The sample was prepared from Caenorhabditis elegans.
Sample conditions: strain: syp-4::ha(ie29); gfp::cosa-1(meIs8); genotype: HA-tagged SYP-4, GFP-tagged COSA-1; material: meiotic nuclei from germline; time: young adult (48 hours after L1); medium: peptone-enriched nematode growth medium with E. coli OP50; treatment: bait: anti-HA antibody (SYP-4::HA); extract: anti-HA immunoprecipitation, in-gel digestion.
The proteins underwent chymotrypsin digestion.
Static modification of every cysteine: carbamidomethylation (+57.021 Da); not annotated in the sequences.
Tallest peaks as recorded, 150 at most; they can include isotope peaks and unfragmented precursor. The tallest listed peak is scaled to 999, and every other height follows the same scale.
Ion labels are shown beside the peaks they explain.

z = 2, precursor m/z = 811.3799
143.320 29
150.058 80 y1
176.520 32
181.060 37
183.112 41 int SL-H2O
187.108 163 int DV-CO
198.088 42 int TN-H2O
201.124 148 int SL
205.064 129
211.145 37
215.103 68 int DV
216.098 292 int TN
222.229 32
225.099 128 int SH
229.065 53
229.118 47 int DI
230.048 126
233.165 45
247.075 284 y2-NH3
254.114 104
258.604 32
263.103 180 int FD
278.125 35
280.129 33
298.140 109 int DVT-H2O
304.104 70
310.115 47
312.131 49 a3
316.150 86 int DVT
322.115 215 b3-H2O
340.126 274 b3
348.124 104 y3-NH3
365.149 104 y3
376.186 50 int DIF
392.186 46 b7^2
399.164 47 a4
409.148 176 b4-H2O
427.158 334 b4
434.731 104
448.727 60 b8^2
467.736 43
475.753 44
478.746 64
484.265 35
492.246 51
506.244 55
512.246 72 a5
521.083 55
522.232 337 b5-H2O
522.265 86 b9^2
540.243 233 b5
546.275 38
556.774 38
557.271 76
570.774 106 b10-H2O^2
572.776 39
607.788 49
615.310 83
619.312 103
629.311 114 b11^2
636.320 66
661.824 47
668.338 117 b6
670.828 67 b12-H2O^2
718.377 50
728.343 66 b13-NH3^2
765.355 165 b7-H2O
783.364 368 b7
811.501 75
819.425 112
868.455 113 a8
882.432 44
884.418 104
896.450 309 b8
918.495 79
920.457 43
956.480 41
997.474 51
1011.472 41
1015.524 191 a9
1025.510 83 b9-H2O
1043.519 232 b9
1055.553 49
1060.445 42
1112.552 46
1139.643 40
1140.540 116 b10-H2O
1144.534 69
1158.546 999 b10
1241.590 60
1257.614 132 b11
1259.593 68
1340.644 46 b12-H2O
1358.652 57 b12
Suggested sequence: DSHSLKDIFDVTNM
Assignment confidence: very high
Other possibilities: none
Mods: none; Calculated mass: 1620.7454 Da; Mass error: -0.1 ppm; Intensity explained: 71%; Protein's organism: Caenorhabditis elegans; Termini: one end was not made by the enzyme; Order not shown by the fragments: D1-H3